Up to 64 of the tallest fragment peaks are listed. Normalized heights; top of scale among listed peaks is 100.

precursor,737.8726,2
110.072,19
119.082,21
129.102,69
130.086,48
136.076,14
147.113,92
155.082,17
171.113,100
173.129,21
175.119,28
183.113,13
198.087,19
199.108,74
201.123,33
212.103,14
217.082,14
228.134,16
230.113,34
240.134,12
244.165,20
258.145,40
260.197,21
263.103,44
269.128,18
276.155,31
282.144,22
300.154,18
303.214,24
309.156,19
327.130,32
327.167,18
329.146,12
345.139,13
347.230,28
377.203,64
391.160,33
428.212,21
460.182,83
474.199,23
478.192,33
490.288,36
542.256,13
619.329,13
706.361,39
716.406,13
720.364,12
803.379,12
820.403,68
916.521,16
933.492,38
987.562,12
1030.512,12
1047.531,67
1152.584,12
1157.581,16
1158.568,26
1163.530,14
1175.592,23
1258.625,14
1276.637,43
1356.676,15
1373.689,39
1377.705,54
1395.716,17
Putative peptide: TPTQNLNSELTEK - almost certain, 99%
Theoretical neutral mass: 1473.7311 Da
Precursor mass error: -0.3 ppm
Matched intensity: 61%
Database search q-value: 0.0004
Measured neutral mass: 1473.731 Da
Residues the ladder does not order: none
Identified fragments: 171.113 a2, 147.113 y1, 199.108 b2, 129.102 y1-H2O, 820.403 y7, 1047.531 y9, 377.203 y3, 130.086 y1-NH3, 1276.637 y11, 258.145 y2-H2O, 1373.689 y12, 706.361 y6, 933.492 y8, 490.288 y4, 230.113 int. TQ, 276.155 y2, 1158.568 y10-NH3, 1175.592 y10, 282.144 b3-H2O, 428.212 b4, 309.156 int. PTQ-H2O, 327.167 int. PTQ, 300.154 b3, 1157.581 y10-H2O, 228.134 int. NL, 217.082 int. SE, 212.103 int. TQ-H2O, 1258.625 y11-H2O, 619.329 y5, 542.256 b5, 1030.512 y9-NH3, 803.379 y7-NH3

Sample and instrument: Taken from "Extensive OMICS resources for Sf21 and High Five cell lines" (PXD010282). Organisms in this study: Spodoptera frugiperda and Trichoplusia ni. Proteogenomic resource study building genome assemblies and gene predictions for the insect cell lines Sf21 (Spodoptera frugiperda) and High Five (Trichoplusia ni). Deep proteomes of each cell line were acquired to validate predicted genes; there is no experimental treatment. Sample details: strain: Sf21; material: cells; extract: tryptic peptides, high pH reversed-phase prefractionated; method: MaxQuant Andromeda peak list, HCD FTMS. Proteins were subjected to digestion with trypsin. Fragments with a clear isotope pattern were recalculated as singly charged ions.